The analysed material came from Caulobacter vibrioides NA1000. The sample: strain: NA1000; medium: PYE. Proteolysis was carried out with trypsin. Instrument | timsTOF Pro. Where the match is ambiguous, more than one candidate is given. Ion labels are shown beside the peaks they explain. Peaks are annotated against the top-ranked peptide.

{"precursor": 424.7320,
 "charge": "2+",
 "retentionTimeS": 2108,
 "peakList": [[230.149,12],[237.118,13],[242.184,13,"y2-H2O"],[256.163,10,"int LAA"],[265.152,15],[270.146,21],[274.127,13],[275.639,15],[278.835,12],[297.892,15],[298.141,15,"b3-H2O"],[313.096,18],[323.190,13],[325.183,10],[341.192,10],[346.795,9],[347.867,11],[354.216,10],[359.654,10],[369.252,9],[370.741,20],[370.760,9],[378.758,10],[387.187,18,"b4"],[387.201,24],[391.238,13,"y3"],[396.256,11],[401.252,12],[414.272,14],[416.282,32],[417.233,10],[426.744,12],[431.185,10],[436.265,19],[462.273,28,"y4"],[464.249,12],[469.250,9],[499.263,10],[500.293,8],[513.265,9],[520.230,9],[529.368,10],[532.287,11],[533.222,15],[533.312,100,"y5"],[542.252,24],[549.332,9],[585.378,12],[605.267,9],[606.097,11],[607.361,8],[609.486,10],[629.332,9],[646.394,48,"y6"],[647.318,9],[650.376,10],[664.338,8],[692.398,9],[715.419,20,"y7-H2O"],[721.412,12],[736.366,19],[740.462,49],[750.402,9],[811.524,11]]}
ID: DSLAAMLK (confidence 98%)
Modifications: none
Calculated mass: 847.4473 Da
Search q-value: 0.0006
Protein: Transport protein (CCNA_00494, A0A0H3C5Z9)
Location: 89-96
Protein's organism: Caulobacter vibrioides
Precursor neutral mass: 847.449 Da
Order taken from the database: D1-S2, M6-K8